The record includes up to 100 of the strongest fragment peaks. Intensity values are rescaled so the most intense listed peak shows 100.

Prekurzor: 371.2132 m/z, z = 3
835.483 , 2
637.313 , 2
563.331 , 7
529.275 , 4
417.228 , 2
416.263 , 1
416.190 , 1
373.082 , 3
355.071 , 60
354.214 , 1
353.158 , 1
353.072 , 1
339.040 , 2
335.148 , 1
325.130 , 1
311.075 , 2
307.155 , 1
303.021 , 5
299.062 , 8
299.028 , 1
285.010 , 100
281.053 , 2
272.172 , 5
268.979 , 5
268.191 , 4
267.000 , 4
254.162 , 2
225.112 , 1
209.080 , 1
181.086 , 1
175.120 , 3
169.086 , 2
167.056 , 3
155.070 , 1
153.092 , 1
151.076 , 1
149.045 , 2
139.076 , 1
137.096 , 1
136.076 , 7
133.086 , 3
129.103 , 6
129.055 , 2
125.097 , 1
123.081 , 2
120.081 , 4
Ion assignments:
mz,ion
175.120,y1
416.263,y3
563.331,y4
835.483,y7
120.081,imm F
136.076,imm Y
Peptide: IYGSKFQLR
Posterior probability: 90%
Modified residues: none
Monoisotopic mass: 1110.6186 Da
Error: -0.7 ppm
Backbone bonds with an ion: 4 of 8
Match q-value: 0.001
Protein match: Ribonuclease P protein subunit p29 (POP4, O95707)
Protein's organism: Homo sapiens
Observed mass: 1110.618 Da
Stretches of unproven order: I1-Y2, G3-K5, Q7-L8

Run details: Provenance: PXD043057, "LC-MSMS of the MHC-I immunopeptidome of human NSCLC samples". Organism: Homo sapiens. Sample conditions: material: lung tumor tissue; clinical group: non-small cell lung carcinoma; extract: MHC class I immunoprecipitation (W6/32), eluted peptides. These peptides were analyzed without prior protease digestion. What were the spectra measured on? orbitrap.